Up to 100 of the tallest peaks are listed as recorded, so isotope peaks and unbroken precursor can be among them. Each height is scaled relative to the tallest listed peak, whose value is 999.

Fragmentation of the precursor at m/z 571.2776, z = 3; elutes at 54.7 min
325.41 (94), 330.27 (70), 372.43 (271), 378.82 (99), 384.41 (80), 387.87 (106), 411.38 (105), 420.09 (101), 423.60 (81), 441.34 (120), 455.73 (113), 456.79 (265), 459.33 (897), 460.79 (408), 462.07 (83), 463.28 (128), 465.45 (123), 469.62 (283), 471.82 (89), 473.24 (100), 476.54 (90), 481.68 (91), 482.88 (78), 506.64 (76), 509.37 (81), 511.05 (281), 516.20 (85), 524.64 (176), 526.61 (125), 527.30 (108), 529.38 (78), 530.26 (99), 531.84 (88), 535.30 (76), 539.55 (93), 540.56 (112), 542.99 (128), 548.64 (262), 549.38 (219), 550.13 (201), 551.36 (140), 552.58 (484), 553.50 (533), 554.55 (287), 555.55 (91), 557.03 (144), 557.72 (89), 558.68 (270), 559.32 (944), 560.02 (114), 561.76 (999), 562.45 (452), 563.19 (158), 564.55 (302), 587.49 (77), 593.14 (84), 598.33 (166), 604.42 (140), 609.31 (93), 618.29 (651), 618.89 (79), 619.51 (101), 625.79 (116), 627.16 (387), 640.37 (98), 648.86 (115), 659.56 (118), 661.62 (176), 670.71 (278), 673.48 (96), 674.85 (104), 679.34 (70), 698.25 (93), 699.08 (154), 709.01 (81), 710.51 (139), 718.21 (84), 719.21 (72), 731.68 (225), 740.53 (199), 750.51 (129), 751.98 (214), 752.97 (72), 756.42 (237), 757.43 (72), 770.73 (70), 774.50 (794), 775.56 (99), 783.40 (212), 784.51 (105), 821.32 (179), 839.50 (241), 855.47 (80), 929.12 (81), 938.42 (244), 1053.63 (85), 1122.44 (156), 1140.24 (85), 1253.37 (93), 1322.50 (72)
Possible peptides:
  MTLYDQSVDSISPQK [99%]
Mods: none; Theoretical neutral mass: 1710.8135 Da; Intensity explained: 33%; Cleavages seen: 8 of 14; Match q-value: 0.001
Ions assigned: 330.27 is y6 2+ | 372.43 is y3 | 387.87 is y7 2+ | 441.34 is y4-H2O | 459.33 is y4 | 460.79 is b8-H2O 2+ | 509.37 is b4 | 527.30 is b9 2+ | 561.76 is b10-H2O 2+ | 618.29 is b11-H2O 2+ | 627.16 is b11 2+ | 659.56 is y6 | 740.53 is y13 2+ | 774.50 is y7 | 775.56 is y7 iso1 | 783.40 is b14 2+ | 839.50 is b7 | 855.47 is y8-H2O | 938.42 is b8 | 1053.63 is b9

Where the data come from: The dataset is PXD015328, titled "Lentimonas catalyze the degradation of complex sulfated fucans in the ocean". Conditions of this sample: organism: Lentimonas sp; material: cells; extract: soluble proteins, in-gel tryptic digest. Digestion: trypsin. Peptides were fragmented with CID and the spectra were recorded on LTQ Orbitrap. Fragments were measured at unit resolution, so match them within 0.5 m/z.